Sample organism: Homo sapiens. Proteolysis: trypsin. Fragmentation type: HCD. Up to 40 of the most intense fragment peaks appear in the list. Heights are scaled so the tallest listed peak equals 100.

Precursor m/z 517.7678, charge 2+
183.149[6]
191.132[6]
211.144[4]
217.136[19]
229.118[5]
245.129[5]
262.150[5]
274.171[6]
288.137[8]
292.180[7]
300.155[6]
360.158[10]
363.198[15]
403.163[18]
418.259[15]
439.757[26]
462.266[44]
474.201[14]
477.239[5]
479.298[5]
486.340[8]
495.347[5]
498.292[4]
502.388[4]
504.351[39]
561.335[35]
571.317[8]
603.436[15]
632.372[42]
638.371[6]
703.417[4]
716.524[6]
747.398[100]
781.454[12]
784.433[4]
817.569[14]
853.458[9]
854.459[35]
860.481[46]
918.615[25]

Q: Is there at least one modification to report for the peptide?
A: Yes. The peptide carries the following: carbamylation on the N-terminus.

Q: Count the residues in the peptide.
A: It has 9 residues.

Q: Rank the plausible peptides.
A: [Carbamyl]-MIDAVVTSR (prob. 0.99)

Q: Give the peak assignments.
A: {"int ID": 229.118, "y2": 262.150, "b2": 288.137, "int IDA": 300.155, "y3": 363.198, "b3": 403.163, "y4": 462.266, "b4": 474.201, "y5": 561.335, "y6": 632.372, "y7": 747.398, "y8": 860.481}

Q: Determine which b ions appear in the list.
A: b2, b3 and b4.

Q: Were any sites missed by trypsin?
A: Zero missed sites.

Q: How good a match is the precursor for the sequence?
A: Using the theoretical m/z of 517.7686, one obtains an error of -1.5 ppm.

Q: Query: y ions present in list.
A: y2, y3, y4, y5, y6, y7 and y8.